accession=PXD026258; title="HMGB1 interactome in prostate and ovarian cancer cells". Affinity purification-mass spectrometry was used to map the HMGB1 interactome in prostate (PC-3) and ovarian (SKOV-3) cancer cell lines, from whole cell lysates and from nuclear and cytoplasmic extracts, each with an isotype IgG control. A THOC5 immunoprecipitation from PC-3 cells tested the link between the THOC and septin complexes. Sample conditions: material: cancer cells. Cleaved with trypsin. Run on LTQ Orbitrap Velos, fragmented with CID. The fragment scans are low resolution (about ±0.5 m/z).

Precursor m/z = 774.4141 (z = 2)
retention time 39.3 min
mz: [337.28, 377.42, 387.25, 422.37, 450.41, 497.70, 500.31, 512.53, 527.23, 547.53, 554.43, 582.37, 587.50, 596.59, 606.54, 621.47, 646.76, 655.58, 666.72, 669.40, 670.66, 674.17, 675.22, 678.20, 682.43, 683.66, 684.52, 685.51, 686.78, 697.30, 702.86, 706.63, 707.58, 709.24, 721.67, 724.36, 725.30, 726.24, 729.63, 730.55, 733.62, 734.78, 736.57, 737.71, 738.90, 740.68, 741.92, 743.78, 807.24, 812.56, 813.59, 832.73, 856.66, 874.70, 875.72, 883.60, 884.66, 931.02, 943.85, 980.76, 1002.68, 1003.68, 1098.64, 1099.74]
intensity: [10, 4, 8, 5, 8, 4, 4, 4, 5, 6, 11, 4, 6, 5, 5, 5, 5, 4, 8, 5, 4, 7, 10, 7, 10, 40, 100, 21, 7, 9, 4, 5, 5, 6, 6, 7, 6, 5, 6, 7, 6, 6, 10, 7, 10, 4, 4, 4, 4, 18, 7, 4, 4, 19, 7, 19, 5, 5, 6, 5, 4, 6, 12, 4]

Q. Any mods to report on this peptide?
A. Yes. Reportable: cyclisation to pyroglutamate on the N-terminus.

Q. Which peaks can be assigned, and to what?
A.
  337.28 b4
  387.25 y3
  422.37 a5
  450.41 b5
  500.31 y4
  587.50 y5
  683.66 y13^2
  684.52 y6
  685.51 y6 iso1
  736.57 b8
  812.56 y7
  813.59 y7 iso1
  883.60 y8
  884.66 y8 iso1
  1098.64 y10
  1099.74 y10 iso1

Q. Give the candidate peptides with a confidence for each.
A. {"(pyro)-QAPGLSQAKPSLPDR": "firm, 99%"}

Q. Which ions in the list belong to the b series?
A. b4, b5 and b8.

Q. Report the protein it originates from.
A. SURP and G-patch domain-containing protein 2 (SUGP2, Q8IX01), residues 716 to 730.